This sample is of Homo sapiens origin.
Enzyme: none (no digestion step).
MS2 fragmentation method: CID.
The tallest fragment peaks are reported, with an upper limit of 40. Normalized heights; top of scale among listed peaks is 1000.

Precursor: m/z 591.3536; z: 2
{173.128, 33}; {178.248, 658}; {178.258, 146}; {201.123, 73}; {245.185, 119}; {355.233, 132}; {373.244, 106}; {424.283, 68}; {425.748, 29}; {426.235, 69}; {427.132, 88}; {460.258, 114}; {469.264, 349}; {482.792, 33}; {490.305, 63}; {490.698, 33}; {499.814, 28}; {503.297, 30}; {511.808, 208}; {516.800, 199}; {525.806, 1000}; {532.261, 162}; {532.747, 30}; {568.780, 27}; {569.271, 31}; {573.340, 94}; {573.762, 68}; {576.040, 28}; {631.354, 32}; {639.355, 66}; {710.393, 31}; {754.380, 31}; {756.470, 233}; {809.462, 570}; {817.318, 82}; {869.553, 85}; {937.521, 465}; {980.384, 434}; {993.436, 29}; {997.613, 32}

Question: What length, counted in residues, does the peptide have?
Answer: 11 residues in total.

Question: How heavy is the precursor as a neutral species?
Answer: 1180.693 Da, which is the difference m/z − 1.00728 multiplied by 2.

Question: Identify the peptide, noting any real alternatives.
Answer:
  SPQLGRAVQLL, probability 99%

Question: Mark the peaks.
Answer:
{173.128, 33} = unassigned; {178.248, 658} = unassigned; {178.258, 146} = unassigned; {201.123, 73} = unassigned; {245.185, 119} = y2; {355.233, 132} = y3-H2O; {373.244, 106} = y3; {424.283, 68} = unassigned; {425.748, 29} = unassigned; {426.235, 69} = b4; {427.132, 88} = unassigned; {460.258, 114} = b9-H2O 2+; {469.264, 349} = b9 2+; {482.792, 33} = unassigned; {490.305, 63} = unassigned; {490.698, 33} = unassigned; {499.814, 28} = unassigned; {503.297, 30} = unassigned; {511.808, 208} = unassigned; {516.800, 199} = b10-H2O 2+; {525.806, 1000} = b10 2+; {532.261, 162} = unassigned; {532.747, 30} = unassigned; {568.780, 27} = unassigned; {569.271, 31} = unassigned; {573.340, 94} = unassigned; {573.762, 68} = unassigned; {576.040, 28} = unassigned; {631.354, 32} = unassigned; {639.355, 66} = b6; {710.393, 31} = b7; {754.380, 31} = unassigned; {756.470, 233} = y7; {809.462, 570} = b8; {817.318, 82} = unassigned; {869.553, 85} = y8; {937.521, 465} = b9; {980.384, 434} = unassigned; {993.436, 29} = unassigned; {997.613, 32} = y9